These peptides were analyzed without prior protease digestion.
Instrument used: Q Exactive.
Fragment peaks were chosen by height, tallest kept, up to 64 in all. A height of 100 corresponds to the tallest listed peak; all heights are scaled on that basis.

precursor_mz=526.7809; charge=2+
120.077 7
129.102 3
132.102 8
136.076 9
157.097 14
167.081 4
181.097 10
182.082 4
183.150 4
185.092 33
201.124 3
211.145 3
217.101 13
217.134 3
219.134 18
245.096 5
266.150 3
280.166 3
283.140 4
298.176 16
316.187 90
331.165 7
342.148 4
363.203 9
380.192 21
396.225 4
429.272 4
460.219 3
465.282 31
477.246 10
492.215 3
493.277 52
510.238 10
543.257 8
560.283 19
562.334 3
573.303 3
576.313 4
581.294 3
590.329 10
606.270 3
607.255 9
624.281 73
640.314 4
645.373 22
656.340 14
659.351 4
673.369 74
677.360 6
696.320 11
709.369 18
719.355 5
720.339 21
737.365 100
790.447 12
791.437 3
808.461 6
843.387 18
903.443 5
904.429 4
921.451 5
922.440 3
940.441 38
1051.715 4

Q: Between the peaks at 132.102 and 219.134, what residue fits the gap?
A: The separation is 87.032, consistent with serine (S) at residue mass 87.032.

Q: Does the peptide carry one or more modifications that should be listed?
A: Yes, specifically oxidation on M1.

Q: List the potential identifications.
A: M[+15.9949]PPPANLPSL (0.99)

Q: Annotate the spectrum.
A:
b7 737.365
y3 316.187
b7-CH4SO 673.369
b6 624.281
int PPANL 493.277
int PS 185.092
int PPAN 380.192
b7-NH3 720.339
b6-CH4SO 560.283
a7 709.369
y2 219.134
y3-H2O 298.176
int PS-CO 157.097
a2 217.101
y8-H2O 790.447
b2-CH4SO 181.097
int PPPANL 590.329
b5 510.238
int PPPAN 477.246
int PPPA 363.203
b6-NH3 607.255
y1 132.102
y8 808.461
b7-H2O 719.355
b9-H2O 903.443
b2 245.096
b9 921.451
int PS-H2O 167.081
int PANL 396.225
int LP-CO 183.150
b3 342.148
y4 429.272
int PAN 283.140
b9-NH3 904.429
int LP 211.145
y2-H2O 201.124
y8-NH3 791.437
b6-H2O 606.270
int PPA 266.150

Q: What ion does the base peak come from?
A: Peak m/z 737.365 -> b7: the first 7 residues (MPPPANL), charge 1+.

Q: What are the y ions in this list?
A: y1, y2, y3, y4 and y8.